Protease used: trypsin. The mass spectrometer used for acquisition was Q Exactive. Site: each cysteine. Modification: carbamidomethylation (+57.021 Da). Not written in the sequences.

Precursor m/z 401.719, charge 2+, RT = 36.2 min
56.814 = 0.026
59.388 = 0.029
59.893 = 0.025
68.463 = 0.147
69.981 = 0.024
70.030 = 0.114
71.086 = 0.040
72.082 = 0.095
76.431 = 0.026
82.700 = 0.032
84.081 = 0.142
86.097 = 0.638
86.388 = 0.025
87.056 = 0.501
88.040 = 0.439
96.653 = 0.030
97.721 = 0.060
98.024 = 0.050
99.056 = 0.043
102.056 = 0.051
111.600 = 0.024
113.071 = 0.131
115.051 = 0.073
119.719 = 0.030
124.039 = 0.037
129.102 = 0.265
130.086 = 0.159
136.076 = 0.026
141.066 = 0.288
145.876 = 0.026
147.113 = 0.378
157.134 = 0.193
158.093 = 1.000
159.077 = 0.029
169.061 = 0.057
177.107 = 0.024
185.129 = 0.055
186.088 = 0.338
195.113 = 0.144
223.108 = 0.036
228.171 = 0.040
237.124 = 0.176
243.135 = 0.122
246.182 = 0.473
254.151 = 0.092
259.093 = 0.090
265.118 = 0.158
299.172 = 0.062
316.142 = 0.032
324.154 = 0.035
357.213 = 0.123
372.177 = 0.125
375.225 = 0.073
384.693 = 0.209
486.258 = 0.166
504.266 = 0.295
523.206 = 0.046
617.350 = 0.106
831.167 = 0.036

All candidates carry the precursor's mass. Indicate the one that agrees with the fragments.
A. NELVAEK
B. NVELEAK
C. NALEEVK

Answer: C
Count the b and y ions that match: 1 for A, 1 for B and 7 for C.

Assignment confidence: 99%
Interpreted peaks:
  147.113 y1
  246.182 y2
  375.225 y3
  504.266 y4
  617.350 y5
  186.088 b2
  299.172 b3
  129.102 y1-H2O
  130.086 y1-NH3
  228.171 y2-H2O
  357.213 y3-H2O
  486.258 y4-H2O
  169.061 b2-NH3
  87.056 a1
  158.093 a2
  157.134 internal AL-CO
  185.129 internal AL
  243.135 internal LE
  259.093 internal EE
  372.177 internal LEE
  72.082 immonium V
  84.081 immonium K-NH3
  86.097 immonium L/I
  102.056 immonium E